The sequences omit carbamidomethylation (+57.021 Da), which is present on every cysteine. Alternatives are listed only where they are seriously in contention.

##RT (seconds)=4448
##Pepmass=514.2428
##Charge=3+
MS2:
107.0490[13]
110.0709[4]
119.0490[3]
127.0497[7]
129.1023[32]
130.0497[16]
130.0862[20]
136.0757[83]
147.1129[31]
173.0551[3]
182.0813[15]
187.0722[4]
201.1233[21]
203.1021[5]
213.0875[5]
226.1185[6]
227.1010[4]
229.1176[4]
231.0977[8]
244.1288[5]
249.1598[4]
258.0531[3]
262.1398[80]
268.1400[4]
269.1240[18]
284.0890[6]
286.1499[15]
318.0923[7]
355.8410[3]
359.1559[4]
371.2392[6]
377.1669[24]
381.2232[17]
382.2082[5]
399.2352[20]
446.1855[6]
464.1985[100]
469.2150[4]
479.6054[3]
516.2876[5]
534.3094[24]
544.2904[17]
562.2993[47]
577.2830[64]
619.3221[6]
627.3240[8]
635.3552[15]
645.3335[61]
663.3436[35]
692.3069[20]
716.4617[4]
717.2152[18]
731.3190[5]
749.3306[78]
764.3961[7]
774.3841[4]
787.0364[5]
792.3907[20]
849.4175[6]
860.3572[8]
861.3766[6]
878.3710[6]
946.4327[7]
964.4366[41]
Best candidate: ERLYTEGDLSDDK
How sure: near certain
Modifications: none | Calculated monoisotopic mass: 1539.7053 Da | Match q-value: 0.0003 | Observed mass: 1539.707 Da
What each peak is: {"y1-H2O+": 129.1023, "y1-NH3+": 130.0862, "Y immonium": 136.0757, "y1+": 147.1129, "internal GD": 173.0551, "internal EG": 187.0722, "internal LS": 201.1233, "internal TE-CO": 203.1021, "internal TE-H2O": 213.0875, "internal DL": 229.1176, "internal TE": 231.0977, "y2-H2O+": 244.1288, "y2+": 262.1398, "b2-H2O+": 268.1400, "b2-NH3+": 269.1240, "b2+": 286.1499, "internal SDD": 318.0923, "y3-H2O+": 359.1559, "a3+": 371.2392, "y3+": 377.1669, "b3-H2O+": 381.2232, "b3-NH3+": 382.2082, "b3+": 399.2352, "y4-H2O+": 446.1855, "y4+": 464.1985, "b4-H2O+": 544.2904, "b4+": 562.2993, "y5+": 577.2830, "a5+": 635.3552, "b5-H2O+": 645.3335, "b5+": 663.3436, "y6+": 692.3069, "y7-H2O+": 731.3190, "y7+": 749.3306, "a6+": 764.3961, "b6-H2O+": 774.3841, "b6+": 792.3907, "b7+": 849.4175, "y8-H2O+": 860.3572, "y8+": 878.3710, "b8-H2O+": 946.4327, "b8+": 964.4366}

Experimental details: Recorded for this sample: organism: Helicobacter pylori. Enzyme used for proteolysis: trypsin.